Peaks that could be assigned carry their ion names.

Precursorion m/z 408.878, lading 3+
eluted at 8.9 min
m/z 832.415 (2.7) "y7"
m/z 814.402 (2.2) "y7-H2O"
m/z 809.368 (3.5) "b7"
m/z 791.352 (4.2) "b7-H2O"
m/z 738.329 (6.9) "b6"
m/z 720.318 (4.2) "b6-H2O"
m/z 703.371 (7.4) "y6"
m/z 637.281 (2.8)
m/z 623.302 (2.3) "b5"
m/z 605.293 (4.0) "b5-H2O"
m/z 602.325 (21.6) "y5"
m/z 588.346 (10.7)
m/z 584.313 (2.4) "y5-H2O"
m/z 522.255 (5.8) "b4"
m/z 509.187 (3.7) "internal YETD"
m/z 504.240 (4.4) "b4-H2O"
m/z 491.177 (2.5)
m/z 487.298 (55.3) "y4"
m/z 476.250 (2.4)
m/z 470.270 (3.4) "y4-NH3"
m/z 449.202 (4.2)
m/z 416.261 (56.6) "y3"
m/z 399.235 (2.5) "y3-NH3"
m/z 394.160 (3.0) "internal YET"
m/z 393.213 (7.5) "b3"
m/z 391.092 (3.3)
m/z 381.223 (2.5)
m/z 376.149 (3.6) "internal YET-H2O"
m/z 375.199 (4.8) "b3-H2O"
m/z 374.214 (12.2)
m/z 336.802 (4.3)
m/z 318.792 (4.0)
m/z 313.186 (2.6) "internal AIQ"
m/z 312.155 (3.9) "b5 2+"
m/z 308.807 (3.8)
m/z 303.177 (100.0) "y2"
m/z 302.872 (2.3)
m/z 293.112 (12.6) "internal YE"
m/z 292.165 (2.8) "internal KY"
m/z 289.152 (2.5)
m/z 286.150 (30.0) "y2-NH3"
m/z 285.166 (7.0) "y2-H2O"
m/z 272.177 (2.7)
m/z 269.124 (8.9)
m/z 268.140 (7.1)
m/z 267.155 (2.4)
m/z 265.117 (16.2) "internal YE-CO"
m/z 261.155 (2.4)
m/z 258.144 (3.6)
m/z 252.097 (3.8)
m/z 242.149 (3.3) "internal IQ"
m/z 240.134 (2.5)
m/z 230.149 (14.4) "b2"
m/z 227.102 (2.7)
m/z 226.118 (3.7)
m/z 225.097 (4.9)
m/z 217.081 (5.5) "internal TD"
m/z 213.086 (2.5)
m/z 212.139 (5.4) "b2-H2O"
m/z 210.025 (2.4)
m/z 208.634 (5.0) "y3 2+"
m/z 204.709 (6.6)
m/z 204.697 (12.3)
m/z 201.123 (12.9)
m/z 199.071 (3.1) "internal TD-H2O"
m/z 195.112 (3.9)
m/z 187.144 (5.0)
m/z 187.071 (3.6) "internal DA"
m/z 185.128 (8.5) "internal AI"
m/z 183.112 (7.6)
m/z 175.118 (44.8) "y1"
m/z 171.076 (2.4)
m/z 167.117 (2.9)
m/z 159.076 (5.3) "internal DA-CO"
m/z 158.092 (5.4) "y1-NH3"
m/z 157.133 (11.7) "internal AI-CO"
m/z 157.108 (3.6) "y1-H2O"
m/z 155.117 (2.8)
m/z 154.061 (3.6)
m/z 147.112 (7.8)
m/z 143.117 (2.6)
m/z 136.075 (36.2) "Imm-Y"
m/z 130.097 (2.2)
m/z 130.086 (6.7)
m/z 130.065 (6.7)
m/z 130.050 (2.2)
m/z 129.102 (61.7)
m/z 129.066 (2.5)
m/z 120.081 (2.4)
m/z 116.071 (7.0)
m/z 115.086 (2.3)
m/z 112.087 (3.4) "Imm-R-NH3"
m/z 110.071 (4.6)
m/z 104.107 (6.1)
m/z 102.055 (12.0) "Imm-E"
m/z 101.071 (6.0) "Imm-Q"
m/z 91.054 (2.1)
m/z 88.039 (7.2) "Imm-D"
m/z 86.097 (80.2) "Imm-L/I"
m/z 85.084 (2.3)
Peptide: TKYETDAIQR (confident, 99%)
Modifications: none; Molecular formula: C52H85N15O19; Share of listed intensity explained: 69%; Bond coverage: 8 of 9; Neutral mass: 1223.612 Da

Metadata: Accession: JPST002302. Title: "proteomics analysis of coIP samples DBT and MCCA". Taxonomy: Mus musculus. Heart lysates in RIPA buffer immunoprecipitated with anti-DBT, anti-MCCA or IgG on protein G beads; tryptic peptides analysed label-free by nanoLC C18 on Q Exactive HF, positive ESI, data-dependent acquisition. Sample details: treatment: anti-MCCA antibody pull-down. The proteins underwent trypsin digestion. For these spectra the fragmentation method was HCD.